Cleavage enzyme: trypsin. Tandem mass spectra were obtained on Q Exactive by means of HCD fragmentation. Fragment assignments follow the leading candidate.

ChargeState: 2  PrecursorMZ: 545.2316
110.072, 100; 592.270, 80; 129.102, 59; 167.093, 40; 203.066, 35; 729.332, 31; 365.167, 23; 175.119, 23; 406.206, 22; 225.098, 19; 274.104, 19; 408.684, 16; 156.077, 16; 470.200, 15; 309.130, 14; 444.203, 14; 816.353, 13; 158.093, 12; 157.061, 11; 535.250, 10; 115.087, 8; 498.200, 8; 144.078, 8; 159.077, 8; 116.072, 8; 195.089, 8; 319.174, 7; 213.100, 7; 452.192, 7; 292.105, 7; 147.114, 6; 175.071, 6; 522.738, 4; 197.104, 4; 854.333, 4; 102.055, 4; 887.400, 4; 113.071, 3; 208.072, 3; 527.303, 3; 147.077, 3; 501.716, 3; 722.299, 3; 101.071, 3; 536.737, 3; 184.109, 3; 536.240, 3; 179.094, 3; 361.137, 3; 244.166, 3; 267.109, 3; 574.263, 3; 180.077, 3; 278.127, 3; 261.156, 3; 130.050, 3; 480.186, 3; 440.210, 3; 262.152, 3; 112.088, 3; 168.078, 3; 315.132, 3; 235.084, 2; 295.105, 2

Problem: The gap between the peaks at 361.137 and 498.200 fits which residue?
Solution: The gap comes to 137.063. The residue that fits is histidine (H), residue mass 137.059.

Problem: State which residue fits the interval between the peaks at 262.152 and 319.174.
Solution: Observed 57.022, residue mass 57.021, matched to glycine (G).

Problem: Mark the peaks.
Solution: y1 at 175.119 | y2 at 262.152 | y3 at 319.174 | y4 at 406.206 | y5 at 535.250 | y6 at 592.270 | y7 at 729.332 | y7++ at 365.167 | y8 at 816.353 | y8++ at 408.684 | y9 at 887.400 | y9++ at 444.203 | y10++ at 501.716 | b2 at 203.066 | b3 at 274.104 | b4 at 361.137 | b5 at 498.200 | y1-NH3 at 158.093 | y6-H2O at 574.263 | b5-H2O at 480.186 | a2 at 175.071 | a5 at 470.200 | internal AS at 159.077 | internal HG-CO at 167.093 | internal HG at 195.089 | internal SH-CO at 197.104 | internal SH at 225.098 | immonium H at 110.072 | immonium R-NH3 at 112.088

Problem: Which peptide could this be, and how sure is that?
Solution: SDASHGQ(deam)SGSR
Chance of being right: 99%
Other candidates: none in contention